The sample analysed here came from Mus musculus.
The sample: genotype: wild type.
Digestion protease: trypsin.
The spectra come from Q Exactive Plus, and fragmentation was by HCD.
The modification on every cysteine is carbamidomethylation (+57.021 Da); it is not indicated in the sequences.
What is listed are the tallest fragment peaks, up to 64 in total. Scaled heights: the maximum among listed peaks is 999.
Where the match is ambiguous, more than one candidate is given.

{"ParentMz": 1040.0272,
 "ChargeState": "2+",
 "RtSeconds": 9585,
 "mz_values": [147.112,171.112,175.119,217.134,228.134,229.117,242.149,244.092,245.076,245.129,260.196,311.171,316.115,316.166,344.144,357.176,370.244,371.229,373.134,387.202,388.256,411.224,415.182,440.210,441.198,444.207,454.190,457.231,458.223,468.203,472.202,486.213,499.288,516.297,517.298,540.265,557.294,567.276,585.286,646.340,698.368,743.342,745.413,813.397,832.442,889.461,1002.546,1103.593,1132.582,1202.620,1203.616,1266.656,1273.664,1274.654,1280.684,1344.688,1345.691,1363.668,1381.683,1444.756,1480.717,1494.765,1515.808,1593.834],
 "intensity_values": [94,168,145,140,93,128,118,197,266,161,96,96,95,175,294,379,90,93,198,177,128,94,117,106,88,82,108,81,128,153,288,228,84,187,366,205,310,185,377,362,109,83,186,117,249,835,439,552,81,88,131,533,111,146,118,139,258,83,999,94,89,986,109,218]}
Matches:
1) LGADEVIDYTLGSVEEQLK	0.99
PTMs: none | Molecular formula: C91H147N21O34 | Error: -1.0 ppm | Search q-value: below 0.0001 | Taxon: Mus musculus | Precursor neutral mass: 2078.040 Da | Order not fixed by the main ion series: L1-G2
Interpreted peaks:
m/z 147.112: y(1)
m/z 171.112: b(2)
m/z 229.117: int(EV)
m/z 242.149: b(3)
m/z 244.092: int(GAD)
m/z 245.076: int(DE)
m/z 260.196: y(2)
m/z 316.115: int(ADE)
m/z 344.144: int(DEV)
m/z 357.176: b(4)
m/z 370.244: y(3)-H2O
m/z 371.229: y(3)-NH3
m/z 373.134: int(GADE)
m/z 388.256: y(3)
m/z 415.182: int(ADEV)
m/z 457.231: int(DEVI)
m/z 468.203: b(5)-H2O
m/z 499.288: y(4)-H2O
m/z 517.298: y(4)
m/z 557.294: a(6)
m/z 567.276: b(6)-H2O
m/z 585.286: b(6)
m/z 646.340: y(5)
m/z 698.368: b(7)
m/z 745.413: y(6)
m/z 813.397: b(8)
m/z 832.442: y(7)
m/z 889.461: y(8)
m/z 1002.546: y(9)
m/z 1103.593: y(10)
m/z 1266.656: y(11)
m/z 1363.668: y(12)-H2O
m/z 1381.683: y(12)
m/z 1494.765: y(13)
m/z 1593.834: y(14)